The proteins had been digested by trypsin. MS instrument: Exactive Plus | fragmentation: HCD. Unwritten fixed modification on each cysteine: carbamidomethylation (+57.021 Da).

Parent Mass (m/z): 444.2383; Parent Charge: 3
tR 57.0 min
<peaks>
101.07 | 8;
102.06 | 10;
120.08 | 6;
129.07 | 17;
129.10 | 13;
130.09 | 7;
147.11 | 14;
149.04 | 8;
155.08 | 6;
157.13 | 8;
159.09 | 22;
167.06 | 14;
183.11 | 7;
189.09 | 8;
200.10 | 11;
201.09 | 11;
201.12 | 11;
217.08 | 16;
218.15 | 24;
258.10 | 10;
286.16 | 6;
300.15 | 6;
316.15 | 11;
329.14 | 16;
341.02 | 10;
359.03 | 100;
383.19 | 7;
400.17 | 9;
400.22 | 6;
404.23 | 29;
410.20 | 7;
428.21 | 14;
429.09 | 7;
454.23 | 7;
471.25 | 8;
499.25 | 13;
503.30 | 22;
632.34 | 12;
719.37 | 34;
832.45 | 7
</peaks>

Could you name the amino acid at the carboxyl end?
K = lysine.

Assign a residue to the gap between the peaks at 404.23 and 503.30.
The gap comes to 99.07. The residue that fits is valine (V), residue mass 99.07.

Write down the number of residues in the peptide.
13 residues.

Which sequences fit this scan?
AGAEVALSEVWAK
Reliability: 99%

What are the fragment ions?
m/z 719.37: y(6)
m/z 404.23: y(3)
m/z 218.15: y(2)
m/z 159.09: W immonium
m/z 503.30: y(4)
m/z 129.07: b(2)
m/z 329.14: b(4)
m/z 217.08: int. SE
m/z 147.11: y(1)
m/z 428.21: b(5)
m/z 129.10: y(1)-H2O
m/z 499.25: b(6)
m/z 632.34: y(5)
m/z 200.10: b(3)
m/z 316.15: int. SEV
m/z 201.09: int. AE
m/z 201.12: y(2)-NH3
m/z 102.06: E immonium
m/z 189.09: int. SE-CO
m/z 101.07: a(2)
m/z 471.25: a(6)
m/z 410.20: b(5)-H2O
m/z 130.09: y(1)-NH3
m/z 832.45: y(7)
m/z 300.15: int. AEV
m/z 400.22: a(5)
m/z 286.16: int. VW

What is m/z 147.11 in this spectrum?
The peak at m/z 147.11 comes from y(1), that is, the last residue (K), charge 1+.

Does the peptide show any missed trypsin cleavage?
No.

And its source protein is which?
Formate--tetrahydrofolate ligase (fhs, Q2RM91), residues 402 to 414; number of other genes with the same peptide: 1.